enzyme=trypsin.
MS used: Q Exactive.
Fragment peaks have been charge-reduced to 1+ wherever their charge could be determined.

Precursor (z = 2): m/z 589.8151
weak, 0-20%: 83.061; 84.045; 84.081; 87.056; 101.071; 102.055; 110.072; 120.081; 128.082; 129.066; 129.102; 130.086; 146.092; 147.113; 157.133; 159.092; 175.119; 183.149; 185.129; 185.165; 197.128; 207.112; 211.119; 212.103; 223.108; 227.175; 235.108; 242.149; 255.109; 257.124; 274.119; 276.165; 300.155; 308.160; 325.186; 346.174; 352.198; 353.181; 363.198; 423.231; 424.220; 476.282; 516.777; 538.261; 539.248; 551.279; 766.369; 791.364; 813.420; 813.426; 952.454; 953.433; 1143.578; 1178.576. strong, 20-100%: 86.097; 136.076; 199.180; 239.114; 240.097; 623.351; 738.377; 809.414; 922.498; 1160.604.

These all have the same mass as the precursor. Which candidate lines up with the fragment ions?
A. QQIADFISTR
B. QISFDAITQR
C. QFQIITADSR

Candidate A. Count the b and y ions that match: 9 for A, 2 for B and 1 for C.

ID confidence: high, 90%
Ion assignments:
m/z 86.10: Imm-L/I
m/z 809.41: y7
m/z 623.35: y5
m/z 922.50: y8
m/z 738.38: y6
m/z 240.10: b2-NH3
m/z 239.11: b2-H2O
m/z 363.20: y3
m/z 353.18: b3-NH3
m/z 120.08: Imm-F
m/z 84.05: Imm-Q-NH3
m/z 175.12: y1
m/z 257.12: b2
m/z 476.28: y4
m/z 101.07: a1
m/z 539.25: b5-NH3
m/z 300.16: int. IAD
m/z 538.26: b5-H2O
m/z 185.13: int. IA
m/z 352.20: b3-H2O
m/z 276.17: y2
m/z 424.22: b4-NH3
m/z 157.13: int. IA-CO
m/z 423.23: b4-H2O
m/z 242.15: int. QI
m/z 346.17: y3-NH3
m/z 516.78: y9-H2O 2+